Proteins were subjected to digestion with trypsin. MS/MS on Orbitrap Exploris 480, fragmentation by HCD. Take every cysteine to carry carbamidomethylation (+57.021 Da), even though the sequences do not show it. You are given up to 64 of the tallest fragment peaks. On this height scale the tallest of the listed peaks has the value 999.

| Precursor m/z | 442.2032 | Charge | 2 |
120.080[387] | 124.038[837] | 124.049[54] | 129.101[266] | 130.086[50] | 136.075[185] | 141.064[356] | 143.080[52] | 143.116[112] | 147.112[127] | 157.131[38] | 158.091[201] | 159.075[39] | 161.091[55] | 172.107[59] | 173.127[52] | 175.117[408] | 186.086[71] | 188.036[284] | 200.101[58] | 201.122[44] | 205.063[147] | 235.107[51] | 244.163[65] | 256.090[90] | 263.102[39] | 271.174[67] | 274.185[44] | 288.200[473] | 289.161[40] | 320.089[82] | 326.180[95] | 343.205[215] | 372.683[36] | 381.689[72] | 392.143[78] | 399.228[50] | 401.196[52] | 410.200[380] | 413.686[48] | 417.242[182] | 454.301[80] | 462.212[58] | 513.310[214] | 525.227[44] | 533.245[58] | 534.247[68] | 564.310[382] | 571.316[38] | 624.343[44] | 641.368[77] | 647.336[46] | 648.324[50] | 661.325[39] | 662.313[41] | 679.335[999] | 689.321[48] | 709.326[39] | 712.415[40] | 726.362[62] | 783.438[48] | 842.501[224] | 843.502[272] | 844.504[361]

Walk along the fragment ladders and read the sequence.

Precursor m/z = 442.2032, charge = 2+, neutral mass = 882.392 Da.

y ladder (C-terminus first), start = water + proton (19.018):
y1 175.117: +156.099 = R
y2 288.200: +113.083 = L/I
y3 417.242: +129.042 = E
y4 564.310: +147.068 = F
y5 679.335: +115.025 = D
Subtracting the last y ion from MH+: 204.06 = possibly G + M(+15.99)

b series read N-terminus first; origin at a proton (1.007):
b2 205.063: +204.056 = possibly G + M(+15.99)
b3 320.089: +115.026 = D

Combined: <204.056>DFELR. These steps give only the mass of each gap. Each L may be isoleucine.

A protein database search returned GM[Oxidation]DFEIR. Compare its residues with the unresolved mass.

204.056 Da is GM[Oxidation], whose residues add up to 204.057.
Total: 882.391 Da calculated, 882.392 Da from the precursor.

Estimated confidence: high, 99%
Fragment ions: 120.080 -> immonium F, 141.064 -> b2-CH4SO, 158.091 -> y1-NH3, 175.117 -> y1, 205.063 -> b2, 256.090 -> b3-CH4SO, 271.174 -> y2-NH3, 288.200 -> y2, 320.089 -> b3, 381.689 -> y6-CH4SO²⁺, 392.143 -> int. DFE, 399.228 -> y3-H2O, 410.200 -> precursor-CH4SO²⁺, 413.686 -> y6²⁺, 417.242 -> y3, 564.310 -> y4, 661.325 -> y5-H2O, 662.313 -> y5-NH3, 679.335 -> y5
Probably mixed in: NAVDAAAAQGIPAR/3 at m/z 442.24, with 186.086 -> b2, 343.205 -> y3, 513.310 -> y5, 641.368 -> y6, 783.438 -> y8